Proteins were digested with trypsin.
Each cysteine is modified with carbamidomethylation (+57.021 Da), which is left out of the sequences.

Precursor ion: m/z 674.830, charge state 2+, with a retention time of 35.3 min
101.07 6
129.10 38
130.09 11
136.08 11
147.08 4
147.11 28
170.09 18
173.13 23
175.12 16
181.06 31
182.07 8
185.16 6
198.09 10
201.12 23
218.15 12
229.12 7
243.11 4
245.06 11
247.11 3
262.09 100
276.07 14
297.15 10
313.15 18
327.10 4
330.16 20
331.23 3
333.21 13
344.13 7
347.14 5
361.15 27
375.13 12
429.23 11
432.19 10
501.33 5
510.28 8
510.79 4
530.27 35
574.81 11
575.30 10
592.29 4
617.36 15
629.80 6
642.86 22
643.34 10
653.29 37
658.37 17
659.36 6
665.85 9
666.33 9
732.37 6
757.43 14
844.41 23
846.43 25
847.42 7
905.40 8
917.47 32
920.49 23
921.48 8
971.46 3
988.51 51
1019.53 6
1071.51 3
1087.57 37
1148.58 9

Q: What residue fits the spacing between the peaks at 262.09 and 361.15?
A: Gap 99.06: valine (V), residue mass 99.07.

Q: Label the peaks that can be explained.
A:
- 147.11: y1 +K
- 333.21: y3 +SV
- 617.36: y6 +GNI
- 846.43: y8 +ND
- 917.47: y9 +A
- 988.51: y10 +A
- 1087.57: y11 +V
- 262.09: b2 +NM[Oxidation]
- 361.15: b3 +V
- 432.19: b4 +A
- 129.10: y1-H2O
- 130.09: y1-NH3
- 198.09: b2-CH4SO
- 245.06: b2-NH3
- 297.15: b3-CH4SO
- 344.13: b3-NH3

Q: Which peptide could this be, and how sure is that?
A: NM[Oxidation]VAANDGNISVK
Match probability: 0.99